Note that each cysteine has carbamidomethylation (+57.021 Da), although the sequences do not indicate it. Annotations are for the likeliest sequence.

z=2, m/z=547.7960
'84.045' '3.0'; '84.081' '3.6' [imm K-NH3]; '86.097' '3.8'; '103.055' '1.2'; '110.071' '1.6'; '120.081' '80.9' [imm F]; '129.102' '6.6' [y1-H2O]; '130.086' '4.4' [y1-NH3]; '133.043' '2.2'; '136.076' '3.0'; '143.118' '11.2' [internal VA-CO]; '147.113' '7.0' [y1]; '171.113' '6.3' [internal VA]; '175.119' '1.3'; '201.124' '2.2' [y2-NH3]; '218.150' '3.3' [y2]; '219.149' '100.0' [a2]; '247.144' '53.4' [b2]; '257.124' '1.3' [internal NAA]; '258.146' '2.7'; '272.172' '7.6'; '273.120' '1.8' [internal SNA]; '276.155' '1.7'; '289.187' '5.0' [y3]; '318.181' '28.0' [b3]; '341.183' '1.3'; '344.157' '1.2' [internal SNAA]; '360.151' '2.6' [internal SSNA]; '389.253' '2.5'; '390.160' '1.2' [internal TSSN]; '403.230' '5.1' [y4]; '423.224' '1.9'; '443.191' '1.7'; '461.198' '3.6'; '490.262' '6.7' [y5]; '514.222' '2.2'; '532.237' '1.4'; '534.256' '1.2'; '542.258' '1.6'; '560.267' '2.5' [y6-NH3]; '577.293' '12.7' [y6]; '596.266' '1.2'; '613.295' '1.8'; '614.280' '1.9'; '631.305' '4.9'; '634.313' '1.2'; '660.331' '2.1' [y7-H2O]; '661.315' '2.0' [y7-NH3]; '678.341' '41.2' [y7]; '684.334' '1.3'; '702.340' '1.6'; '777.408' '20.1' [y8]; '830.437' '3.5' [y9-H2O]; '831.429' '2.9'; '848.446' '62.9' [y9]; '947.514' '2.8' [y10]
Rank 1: FVAVTSSNAAK
Certainty: very strong
Calculated monoisotopic mass: 1093.5768 Da
Error: +0.6 ppm
Cleavages seen: 10 of 10
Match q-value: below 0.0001
Source protein: Dihydropyrimidinase-related protein 5 (Dpysl5, Q9EQF6)
Protein positions: 373-383
Residues whose order the peaks leave open: none

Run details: Derived from Mus musculus. The sample: material: whole brain lysate immunoprecipitate; treatment: control IgG IP; extract: gel plug in-gel tryptic digest. Digested with trypsin. Instrument: Q Exactive Plus.